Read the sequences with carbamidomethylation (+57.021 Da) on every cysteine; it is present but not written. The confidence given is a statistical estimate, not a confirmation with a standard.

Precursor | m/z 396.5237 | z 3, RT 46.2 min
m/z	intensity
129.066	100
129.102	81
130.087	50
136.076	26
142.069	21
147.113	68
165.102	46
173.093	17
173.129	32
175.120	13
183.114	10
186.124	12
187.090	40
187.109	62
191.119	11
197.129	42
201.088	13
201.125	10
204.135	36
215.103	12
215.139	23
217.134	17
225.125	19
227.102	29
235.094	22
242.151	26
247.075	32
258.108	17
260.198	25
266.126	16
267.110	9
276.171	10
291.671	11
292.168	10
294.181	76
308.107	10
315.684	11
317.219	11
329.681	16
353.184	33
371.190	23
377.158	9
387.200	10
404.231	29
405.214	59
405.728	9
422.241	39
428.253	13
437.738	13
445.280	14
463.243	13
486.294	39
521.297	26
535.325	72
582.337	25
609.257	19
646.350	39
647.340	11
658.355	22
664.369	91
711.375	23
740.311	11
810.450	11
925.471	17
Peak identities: 129.102 is y1-H2O, 130.087 is y1-NH3, 147.113 is y1, 186.124 is y2-H2O, 187.109 is y2-NH3, 204.135 is y2, 235.094 is a2, 291.671 is y5++, 317.219 is y3, 405.728 is y7++, 428.253 is y4-NH3, 445.280 is y4, 463.243 is y8++, 582.337 is y5, 711.375 is y6, 810.450 is y7, 925.471 is y8
Putative IDs:
#1 MMDVEHQIGK [near certain]
Formula: C49H82N14O16S2 | Calculated mass: 1186.5475 Da | Error: +1.5 ppm | Intensity explained: 27% | Bond coverage: 8 of 9 | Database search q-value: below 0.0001 | Species: Bombyx mori | Observed mass: 1186.549 Da

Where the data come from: Material from Bombyx mori was analysed. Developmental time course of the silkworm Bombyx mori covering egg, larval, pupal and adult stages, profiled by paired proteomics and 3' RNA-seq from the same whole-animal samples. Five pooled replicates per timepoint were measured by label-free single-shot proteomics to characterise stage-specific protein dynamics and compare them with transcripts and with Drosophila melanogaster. Sample details: material: whole animal; time: pupa, day 3 post-pupation; stage: pupa. Digestion enzyme: trypsin. MS2 spectra: HCD, acquired on Orbitrap Exploris 480.